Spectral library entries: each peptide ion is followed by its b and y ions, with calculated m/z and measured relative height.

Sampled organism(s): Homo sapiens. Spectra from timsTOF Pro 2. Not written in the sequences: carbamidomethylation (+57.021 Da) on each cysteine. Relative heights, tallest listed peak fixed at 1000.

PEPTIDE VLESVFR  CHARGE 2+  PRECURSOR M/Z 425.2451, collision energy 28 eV
322.1874:415 = y2
342.2024:739 = b3
421.2558:585 = y3
508.2878:457 = y4
637.3304:1000 = y5
750.4145:615 = y6

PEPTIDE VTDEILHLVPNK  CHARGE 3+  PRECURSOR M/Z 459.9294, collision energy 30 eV
358.2085:1000 = y3
457.2769:432 = y4
531.8190:205 = y9++
639.8563:601 = y11++
707.4199:871 = y6
808.4199:324 = b7
820.5040:317 = y7
921.5040:212 = b8
1177.6576:270 = y10

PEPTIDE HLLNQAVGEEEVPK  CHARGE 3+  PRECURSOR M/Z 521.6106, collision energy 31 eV
244.1656:251 = y2
251.1503:244 = b2
303.6715:555 = b5++
343.2340:269 = y3
364.2343:315 = b3
472.2766:229 = y4
478.2773:344 = b4
601.3192:215 = y5
606.3358:1000 = b5
660.3331:217 = b12++
677.3729:488 = b6
713.3828:126 = y13++
730.3618:214 = y6
776.4413:224 = b7
787.3832:632 = y7
833.4628:183 = b8
886.4517:254 = y8

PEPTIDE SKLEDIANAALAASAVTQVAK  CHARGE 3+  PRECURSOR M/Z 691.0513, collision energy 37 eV
436.2296:864 = b8++
445.2769:663 = y4
471.7482:910 = b9++
507.2667:734 = b10++
546.3246:658 = y5
634.8459:899 = b13++
645.3930:522 = y6
686.3719:507 = b6
716.4301:799 = y7
757.4091:583 = b7
803.4622:578 = y8
871.4520:895 = b8
874.4993:814 = y9
942.4891:292 = b9
945.5364:598 = y10
1013.5262:1000 = b10
1058.6205:367 = y11
1268.6844:568 = b13